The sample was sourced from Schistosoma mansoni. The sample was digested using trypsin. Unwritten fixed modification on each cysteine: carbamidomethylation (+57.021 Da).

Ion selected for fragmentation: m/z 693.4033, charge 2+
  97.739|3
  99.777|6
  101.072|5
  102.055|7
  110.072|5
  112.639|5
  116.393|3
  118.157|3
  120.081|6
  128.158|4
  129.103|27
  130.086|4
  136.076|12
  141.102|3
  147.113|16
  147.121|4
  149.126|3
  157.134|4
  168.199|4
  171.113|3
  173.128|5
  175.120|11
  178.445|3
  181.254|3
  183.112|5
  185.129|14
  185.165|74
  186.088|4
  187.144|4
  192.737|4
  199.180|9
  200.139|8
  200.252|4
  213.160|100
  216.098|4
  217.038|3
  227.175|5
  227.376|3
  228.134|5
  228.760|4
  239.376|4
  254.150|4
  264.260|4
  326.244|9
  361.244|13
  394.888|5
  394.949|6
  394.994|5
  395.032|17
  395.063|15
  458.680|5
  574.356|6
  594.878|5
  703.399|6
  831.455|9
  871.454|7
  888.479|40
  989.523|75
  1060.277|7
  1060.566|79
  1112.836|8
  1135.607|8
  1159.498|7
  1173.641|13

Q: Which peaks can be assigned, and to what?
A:
  213.160 b2
  1060.566 y10
  989.523 y9
  185.165 a2
  888.479 y8
  129.103 y1-H2O
  147.113 y1
  185.129 IA internal
  361.244 y3
  1173.641 y11
  831.455 y7
  326.244 b3
  199.180 LI-CO internal
  102.055 E immonium
  871.454 y8-NH3
  703.399 y6
  574.356 y5
  227.175 LI internal
  101.072 Q immonium
  130.086 y1-NH3
  157.134 IA-CO internal
  186.088 GQ internal

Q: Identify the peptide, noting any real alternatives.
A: VLIATGQENVTIK
Probability: 0.99

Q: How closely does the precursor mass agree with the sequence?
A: Expected m/z 693.4036; deviation -0.4 ppm.

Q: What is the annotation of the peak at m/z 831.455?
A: The ion at m/z 831.455 is y7, corresponding to the last 7 residues (QENVTIK), charge 1+.